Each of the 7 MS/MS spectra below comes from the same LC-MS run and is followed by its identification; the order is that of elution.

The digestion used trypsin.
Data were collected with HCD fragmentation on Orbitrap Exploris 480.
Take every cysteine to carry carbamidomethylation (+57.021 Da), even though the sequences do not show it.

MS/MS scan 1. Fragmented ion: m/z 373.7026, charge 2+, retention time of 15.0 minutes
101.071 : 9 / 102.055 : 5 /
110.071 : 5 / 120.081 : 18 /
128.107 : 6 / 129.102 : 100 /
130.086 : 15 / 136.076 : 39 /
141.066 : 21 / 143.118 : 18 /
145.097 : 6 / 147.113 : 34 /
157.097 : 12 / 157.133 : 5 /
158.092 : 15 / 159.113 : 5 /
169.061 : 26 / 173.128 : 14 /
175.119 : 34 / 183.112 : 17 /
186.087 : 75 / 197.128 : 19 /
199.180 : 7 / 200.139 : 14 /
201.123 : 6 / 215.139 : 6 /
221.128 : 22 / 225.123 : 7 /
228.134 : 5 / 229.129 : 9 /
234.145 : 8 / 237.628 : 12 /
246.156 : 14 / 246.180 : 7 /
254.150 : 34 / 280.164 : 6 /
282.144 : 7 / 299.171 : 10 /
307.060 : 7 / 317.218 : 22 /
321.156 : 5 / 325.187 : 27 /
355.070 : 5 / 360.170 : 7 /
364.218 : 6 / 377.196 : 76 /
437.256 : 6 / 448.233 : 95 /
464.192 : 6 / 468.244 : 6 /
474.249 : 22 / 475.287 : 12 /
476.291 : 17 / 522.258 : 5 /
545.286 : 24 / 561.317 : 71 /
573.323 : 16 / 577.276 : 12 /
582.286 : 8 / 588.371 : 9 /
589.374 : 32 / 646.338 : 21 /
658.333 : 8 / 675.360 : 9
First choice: ANLAMAR (confident)
Modified residues: none
Cleavages seen: 6 of 6
Precursor neutral mass: 745.391 Da
Fragment ions: y1 175.119, y2 246.156, y3 377.196, y4 448.233, y5 561.317, y6 675.360, b2 186.087, b3 299.171, y2-NH3 229.129, y3-NH3 360.170, y6-NH3 658.333, b2-NH3 169.061, b3-NH3 282.144, a2 158.092

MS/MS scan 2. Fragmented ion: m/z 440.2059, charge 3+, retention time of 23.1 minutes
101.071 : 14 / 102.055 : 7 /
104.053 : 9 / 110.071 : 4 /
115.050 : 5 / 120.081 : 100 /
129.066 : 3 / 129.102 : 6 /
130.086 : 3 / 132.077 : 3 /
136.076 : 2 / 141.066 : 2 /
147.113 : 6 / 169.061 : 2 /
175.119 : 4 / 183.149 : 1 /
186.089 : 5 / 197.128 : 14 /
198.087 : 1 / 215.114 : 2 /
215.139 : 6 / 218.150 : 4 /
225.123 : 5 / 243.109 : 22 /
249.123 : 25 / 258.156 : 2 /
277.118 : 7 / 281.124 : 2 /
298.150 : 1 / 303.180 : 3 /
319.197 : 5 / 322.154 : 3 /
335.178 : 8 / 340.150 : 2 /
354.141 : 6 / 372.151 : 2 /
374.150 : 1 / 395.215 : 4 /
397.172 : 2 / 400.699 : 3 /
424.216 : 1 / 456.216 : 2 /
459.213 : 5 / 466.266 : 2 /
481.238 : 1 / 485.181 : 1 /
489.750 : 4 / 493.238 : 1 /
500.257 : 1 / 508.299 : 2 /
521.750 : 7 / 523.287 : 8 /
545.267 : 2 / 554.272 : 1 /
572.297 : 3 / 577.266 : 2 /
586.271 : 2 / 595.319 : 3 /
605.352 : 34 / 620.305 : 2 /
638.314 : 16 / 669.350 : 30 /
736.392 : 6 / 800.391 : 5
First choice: FEGGQMPLHM(+15.99)R (confident)
Modified residues: oxidation on M10
Cleavages seen: 9 of 10
Precursor neutral mass: 1317.596 Da
Fragment ions: y1 175.119, y2 322.154, y3 459.213, y4 572.297, y5 669.350, y5++ 335.178, y6 800.391, y6++ 400.699, y8++ 493.238, y9++ 521.750, y10++ 586.271, b2 277.118, y2-CH4SO 258.156, y3-CH4SO 395.215, y4-CH4SO 508.299, y5-CH4SO 605.352, y5-CH4SO++ 303.180, y6-CH4SO 736.392, y7-NH3++ 456.216, y9-CH4SO++ 489.750, y10-CH4SO++ 554.272, y10-H2O++ 577.266, a2 249.123, int GG 115.050, int GQ 186.089, int GGQ 243.109, int EGGQ 372.151, int GGQM 374.150, immonium Q 101.071, immonium E 102.055, immonium M 104.053, immonium H 110.071, immonium F 120.081

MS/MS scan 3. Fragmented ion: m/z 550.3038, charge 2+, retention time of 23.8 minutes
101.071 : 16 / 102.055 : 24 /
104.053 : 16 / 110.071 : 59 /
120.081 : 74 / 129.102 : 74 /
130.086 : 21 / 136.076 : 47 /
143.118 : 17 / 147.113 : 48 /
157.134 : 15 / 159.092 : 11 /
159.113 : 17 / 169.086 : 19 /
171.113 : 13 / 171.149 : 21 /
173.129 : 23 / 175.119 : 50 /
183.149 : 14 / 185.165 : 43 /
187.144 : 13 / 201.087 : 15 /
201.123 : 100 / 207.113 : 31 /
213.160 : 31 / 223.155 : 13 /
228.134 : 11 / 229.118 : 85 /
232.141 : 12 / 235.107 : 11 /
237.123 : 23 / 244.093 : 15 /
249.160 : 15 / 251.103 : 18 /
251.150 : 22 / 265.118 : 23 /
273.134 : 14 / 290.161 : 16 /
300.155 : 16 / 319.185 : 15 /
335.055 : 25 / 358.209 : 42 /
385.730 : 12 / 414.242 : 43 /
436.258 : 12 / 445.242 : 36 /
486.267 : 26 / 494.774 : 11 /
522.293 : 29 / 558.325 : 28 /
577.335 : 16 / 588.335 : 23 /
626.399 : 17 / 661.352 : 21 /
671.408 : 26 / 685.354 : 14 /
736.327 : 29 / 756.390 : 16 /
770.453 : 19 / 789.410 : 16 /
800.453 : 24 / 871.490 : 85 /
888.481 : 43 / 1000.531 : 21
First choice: VEAEIISPNK (confident)
Modified residues: none
Cleavages seen: 8 of 9
Precursor neutral mass: 1098.593 Da
Fragment ions: y1 147.113, y3 358.209, y4 445.242, y5 558.325, y6 671.408, y7 800.453, y8 871.490, y9 1000.531, b2 229.118, b3 300.155, y1-H2O 129.102, y1-NH3 130.086, a2 201.123, immonium E 102.055

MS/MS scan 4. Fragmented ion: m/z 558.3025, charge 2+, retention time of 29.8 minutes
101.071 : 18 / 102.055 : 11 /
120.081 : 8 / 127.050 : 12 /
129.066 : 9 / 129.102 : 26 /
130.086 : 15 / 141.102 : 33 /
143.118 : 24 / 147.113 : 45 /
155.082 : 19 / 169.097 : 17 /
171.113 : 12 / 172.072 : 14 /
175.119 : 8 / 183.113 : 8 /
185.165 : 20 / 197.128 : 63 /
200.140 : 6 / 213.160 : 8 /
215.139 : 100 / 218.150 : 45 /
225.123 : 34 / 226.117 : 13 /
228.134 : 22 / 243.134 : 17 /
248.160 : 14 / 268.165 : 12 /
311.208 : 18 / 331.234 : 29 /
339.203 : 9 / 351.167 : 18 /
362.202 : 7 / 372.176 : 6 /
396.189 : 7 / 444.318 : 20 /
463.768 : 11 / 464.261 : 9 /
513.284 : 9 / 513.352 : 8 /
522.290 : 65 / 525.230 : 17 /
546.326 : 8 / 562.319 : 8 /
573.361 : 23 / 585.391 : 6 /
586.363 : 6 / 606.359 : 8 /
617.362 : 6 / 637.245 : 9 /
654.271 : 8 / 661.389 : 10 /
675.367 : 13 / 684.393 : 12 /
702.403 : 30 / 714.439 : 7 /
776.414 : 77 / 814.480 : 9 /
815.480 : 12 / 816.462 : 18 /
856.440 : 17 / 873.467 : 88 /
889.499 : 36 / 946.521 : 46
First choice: ELGNEELLAK (confident)
Modified residues: none
Cleavages seen: 7 of 9
Precursor neutral mass: 1114.590 Da
Fragment ions: y1 147.113, y2 218.150, y3 331.234, y4 444.318, y5 573.361, y6 702.403, y8 873.467, b2 243.134, y1-H2O 129.102, y1-NH3 130.086, y2-H2O 200.140, y6-H2O 684.393, y8-NH3 856.440, b2-H2O 225.123, b4-H2O 396.189, b5-H2O 525.230, b6-H2O 654.271, a1 102.055, a2 215.139, int LG-CO 143.118, int LG 171.113, int GN 172.072, int EEL 372.176

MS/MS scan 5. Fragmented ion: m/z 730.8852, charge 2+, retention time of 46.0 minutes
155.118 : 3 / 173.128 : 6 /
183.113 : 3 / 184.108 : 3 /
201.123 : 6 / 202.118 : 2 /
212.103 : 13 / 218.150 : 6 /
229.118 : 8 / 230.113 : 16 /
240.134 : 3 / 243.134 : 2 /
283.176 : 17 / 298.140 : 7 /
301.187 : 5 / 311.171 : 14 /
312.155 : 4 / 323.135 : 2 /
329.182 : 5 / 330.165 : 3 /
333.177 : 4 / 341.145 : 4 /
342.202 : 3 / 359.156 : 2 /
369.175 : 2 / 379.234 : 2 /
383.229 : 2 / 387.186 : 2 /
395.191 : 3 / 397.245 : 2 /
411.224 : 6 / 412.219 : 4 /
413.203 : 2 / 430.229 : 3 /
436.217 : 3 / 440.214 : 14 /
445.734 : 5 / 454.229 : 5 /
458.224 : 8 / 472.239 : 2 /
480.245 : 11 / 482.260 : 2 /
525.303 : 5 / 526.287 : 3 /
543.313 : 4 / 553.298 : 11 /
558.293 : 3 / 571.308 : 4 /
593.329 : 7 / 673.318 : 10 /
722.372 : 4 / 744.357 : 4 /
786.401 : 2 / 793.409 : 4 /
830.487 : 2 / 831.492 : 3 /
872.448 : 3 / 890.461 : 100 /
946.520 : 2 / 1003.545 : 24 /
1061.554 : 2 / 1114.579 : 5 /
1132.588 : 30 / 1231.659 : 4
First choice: AGTVELPAEIFDAK (confident)
Modified residues: none
Cleavages seen: 10 of 13
Precursor neutral mass: 1459.756 Da
Fragment ions: y2 218.150, y3 333.177, y4 480.245, y5 593.329, y6 722.372, y7 793.409, y8 890.461, y8++ 445.734, y9 1003.545, y10 1132.588, y11 1231.659, b3 230.113, b4 329.182, b5 458.224, b6 571.308, y2-NH3 201.123, y8-H2O 872.448, y10-H2O 1114.579, b3-H2O 212.103, b4-H2O 311.171, b5-H2O 440.214, b6-H2O 553.298, a3 202.118, a4 301.187, a5 430.229, a6 543.313, int VE 229.118, int EL 243.134, int PAE 298.140, int TVE-H2O 312.155, int TVE 330.165, int VEL 342.202, int GTVE 387.186, int ELPA 411.224, int PAEIF 558.293, int PAEIFD 673.318

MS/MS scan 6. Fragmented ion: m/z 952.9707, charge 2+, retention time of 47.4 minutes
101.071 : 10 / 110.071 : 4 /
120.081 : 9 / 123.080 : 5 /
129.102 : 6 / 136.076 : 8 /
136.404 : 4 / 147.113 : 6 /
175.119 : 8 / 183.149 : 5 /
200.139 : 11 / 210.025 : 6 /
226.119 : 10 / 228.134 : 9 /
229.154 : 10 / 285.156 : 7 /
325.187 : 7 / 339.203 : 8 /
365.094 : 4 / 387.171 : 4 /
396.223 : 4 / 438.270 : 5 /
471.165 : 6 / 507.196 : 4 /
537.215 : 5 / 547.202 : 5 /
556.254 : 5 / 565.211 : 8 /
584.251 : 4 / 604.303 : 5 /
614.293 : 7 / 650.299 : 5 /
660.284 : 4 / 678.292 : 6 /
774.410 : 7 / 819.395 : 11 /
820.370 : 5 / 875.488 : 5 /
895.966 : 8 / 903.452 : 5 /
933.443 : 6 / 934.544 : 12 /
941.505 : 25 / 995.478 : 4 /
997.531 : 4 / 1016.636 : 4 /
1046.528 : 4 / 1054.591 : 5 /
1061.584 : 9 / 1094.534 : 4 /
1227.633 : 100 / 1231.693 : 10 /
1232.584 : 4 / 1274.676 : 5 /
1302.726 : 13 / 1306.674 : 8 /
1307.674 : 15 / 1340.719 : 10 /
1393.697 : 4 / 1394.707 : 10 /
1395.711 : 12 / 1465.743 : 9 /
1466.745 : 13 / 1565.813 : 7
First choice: GM(+15.99)CSLIPNLEGISDNIR (fairly confident)
Modified residues: oxidation on M2
Cleavages seen: 7 of 16
Precursor neutral mass: 1903.927 Da
Fragment ions: y1 175.119, y5 604.303, y7 774.410, y8 903.452, y11 1227.633, y12 1340.719, b3 365.094, b5 565.211, b6 678.292, b5-H2O 547.202, b6-CH4SO 614.293, b6-H2O 660.284, a5 537.215, a6 650.299, int IPN 325.187, int LIPN 438.270

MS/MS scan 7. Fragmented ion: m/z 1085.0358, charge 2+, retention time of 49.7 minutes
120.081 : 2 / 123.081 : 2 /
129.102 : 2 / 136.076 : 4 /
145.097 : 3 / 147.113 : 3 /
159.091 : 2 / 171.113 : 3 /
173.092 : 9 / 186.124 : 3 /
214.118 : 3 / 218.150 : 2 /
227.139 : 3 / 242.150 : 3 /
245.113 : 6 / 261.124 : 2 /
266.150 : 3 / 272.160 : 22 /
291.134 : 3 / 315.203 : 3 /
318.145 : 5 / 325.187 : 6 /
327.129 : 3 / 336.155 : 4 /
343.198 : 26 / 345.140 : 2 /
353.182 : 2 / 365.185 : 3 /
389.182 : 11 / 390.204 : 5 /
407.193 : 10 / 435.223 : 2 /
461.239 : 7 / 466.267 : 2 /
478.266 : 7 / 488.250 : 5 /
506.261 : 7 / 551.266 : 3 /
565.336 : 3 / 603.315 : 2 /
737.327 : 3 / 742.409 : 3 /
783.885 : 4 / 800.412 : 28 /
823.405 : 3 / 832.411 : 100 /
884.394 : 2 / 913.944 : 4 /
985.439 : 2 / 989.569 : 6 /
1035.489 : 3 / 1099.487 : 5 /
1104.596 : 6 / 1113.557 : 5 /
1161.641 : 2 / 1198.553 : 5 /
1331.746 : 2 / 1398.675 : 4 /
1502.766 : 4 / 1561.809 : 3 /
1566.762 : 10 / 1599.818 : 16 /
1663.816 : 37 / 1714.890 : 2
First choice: TAVAYPPASLVNTFGEWM(+15.99)AK (confident)
Modified residues: oxidation on M18
Cleavages seen: 15 of 19
Precursor neutral mass: 2168.057 Da
Fragment ions: y1 147.113, y2 218.150, y3 365.185, y4 551.266, y6 737.327, y7 884.394, y8 985.439, y9 1099.487, y10 1198.553, y12 1398.675, y14 1566.762, y14++ 783.885, y15 1663.816, y15++ 832.411, y16++ 913.944, b2 173.092, b3 272.160, b4 343.198, b5 506.261, b6 603.315, y1-H2O 129.102, y9-CH4SO 1035.489, y14-CH4SO 1502.766, y15-CH4SO 1599.818, y15-CH4SO++ 800.412, y15-H2O++ 823.405, b4-H2O 325.187, b5-H2O 488.250, a2 145.097, a4 315.203, a5 478.266, int AV 171.113, int VN-CO 186.124, int VN 214.118, int AVA 242.150, int YP 261.124, int PPA 266.150, int PPAS 353.182, int PPASL 466.267, int PPASLV 565.336, immonium F 120.081, immonium Y 136.076, immonium W 159.091